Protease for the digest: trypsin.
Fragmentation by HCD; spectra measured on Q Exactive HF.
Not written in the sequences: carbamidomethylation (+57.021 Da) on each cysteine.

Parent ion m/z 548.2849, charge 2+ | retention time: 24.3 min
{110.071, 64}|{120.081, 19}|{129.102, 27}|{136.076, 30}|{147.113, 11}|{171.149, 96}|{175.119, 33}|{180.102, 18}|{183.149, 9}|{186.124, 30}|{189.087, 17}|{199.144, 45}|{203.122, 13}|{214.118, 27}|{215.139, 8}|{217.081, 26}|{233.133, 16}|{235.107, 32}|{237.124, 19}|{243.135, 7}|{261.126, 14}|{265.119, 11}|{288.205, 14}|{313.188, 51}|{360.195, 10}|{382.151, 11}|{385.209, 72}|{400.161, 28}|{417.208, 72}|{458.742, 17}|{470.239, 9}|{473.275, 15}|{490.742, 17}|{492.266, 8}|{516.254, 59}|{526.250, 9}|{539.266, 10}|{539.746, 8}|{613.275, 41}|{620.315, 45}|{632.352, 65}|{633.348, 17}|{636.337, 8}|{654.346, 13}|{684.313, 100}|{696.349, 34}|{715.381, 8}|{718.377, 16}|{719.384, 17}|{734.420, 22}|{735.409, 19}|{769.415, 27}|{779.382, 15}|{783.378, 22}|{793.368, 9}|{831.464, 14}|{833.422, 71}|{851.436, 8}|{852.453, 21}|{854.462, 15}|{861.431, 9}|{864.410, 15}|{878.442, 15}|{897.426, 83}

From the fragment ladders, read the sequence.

From precursor m/z 548.2849 and charge 2+, the neutral mass comes to 1094.555 Da.

y ladder from the C-terminus, baseline water + proton = 19.018:
y1 175.119: +156.101 = R
y ion 526.250: +351.131 = an unresolved gap
y ion 613.275: +87.025 = S
y ion 684.313: +71.038 = A
y ion 783.378: +99.065 = V
y ion 897.426: +114.048 = N
Difference between MH+ and the last y ion: 198.14 = maybe V + V

We read the b series from the N-terminus, starting from a proton (1.007):
b2 199.144: +198.137 = maybe V + V
b3 313.188: +114.044 = N

These steps get as far as <198.137>NVAS<351.131>R, leaving the gaps open.

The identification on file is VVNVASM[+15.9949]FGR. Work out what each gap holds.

198.137 = VV (calculated 198.137)
351.131 = M[+15.9949]FG (calculated 351.125)
Whole peptide: calculated 1094.554 Da, measured 1094.555.

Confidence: very strong
Peak labels: 684.313 y6, 171.149 a2, 897.426 y8, 833.422 y8-CH4SO, 313.188 b3, 199.144 b2, 620.315 y6-CH4SO, 613.275 y5, 175.119 y1, 783.378 y7, 120.081 Imm-F, 719.384 y7-CH4SO, 526.250 y4